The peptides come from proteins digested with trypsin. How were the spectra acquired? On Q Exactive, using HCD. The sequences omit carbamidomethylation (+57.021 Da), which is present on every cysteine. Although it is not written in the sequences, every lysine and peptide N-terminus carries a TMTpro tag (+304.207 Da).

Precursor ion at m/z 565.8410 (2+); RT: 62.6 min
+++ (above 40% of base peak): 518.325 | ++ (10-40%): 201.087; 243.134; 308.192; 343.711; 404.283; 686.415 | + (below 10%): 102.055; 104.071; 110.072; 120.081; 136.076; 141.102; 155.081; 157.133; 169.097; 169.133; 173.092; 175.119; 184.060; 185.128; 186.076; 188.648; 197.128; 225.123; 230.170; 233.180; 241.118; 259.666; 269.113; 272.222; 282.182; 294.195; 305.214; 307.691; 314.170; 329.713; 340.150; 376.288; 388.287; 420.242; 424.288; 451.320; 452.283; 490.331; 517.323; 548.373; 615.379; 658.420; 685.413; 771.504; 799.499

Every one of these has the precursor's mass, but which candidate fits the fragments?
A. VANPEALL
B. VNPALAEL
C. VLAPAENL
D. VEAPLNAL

Answer: B
The b and y ions that match come to 2 for A, 5 for B, 1 for C and 1 for D.

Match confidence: fairly confident
Fragment annotation: 404.283 -> b1 +V, 518.325 -> b2 +N, 615.379 -> b3 +P, 686.415 -> b4 +A, 799.499 -> b5 +L, 243.134 -> y2-H2O, 314.170 -> y3-H2O, 376.288 -> a1, 490.331 -> a2, 658.420 -> a4, 771.504 -> a5, 141.102 -> internal-PA-CO, 157.133 -> internal-AL-CO, 169.097 -> internal-PA, 173.092 -> internal-AE-CO, 185.128 -> internal-AL, 201.087 -> internal-AE, 282.182 -> internal-PAL, 102.055 -> imm E, 305.214 -> cleaved tag